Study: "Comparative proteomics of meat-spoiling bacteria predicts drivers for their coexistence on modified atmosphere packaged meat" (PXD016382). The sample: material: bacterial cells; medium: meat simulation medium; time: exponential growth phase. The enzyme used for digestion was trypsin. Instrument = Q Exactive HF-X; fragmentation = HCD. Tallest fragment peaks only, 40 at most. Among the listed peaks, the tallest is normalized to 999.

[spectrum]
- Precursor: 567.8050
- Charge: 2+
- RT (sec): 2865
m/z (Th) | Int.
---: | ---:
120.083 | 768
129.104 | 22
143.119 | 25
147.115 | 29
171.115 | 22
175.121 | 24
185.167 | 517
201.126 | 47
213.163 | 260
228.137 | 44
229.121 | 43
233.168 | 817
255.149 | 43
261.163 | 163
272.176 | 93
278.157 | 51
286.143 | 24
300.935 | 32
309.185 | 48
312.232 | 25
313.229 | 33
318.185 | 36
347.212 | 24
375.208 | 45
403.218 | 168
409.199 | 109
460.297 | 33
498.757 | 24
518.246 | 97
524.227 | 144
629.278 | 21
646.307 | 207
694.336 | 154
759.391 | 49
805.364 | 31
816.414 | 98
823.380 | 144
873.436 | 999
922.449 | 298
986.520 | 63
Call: VIVEGIN(deam)MMK (99%)
Molecular formula: C49H87N11O15S2
Calculated mass: 1133.5825 Da
Error: +11.4 ppm
Matched intensity: 31%
Cleavages seen: 7 of 9
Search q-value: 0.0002
Species: Carnobacterium divergens
Neutral mass: 1133.595 Da
Stretches of unproven order: V1-I2, G5-I6
Marked peaks: 129.10 is y1-H2O, 147.12 is y1, 185.17 is a2, 213.16 is b2, 278.16 is y2, 286.14 is int VEG, 312.23 is b3, 409.20 is y3, 524.23 is y4, 694.34 is y6, 805.36 is y7-H2O, 823.38 is y7, 922.45 is y8
Probably co-isolated: FLGGIQDMPR, 2+, precursor 567.29. Ions: 175.12 is y1, 261.16 is b2, 272.18 is y2, 318.19 is b3, 375.21 is b4, 403.22 is y3, 518.25 is y4, 646.31 is y5, 759.39 is y6, 816.41 is y7, 873.44 is y8, 986.52 is y9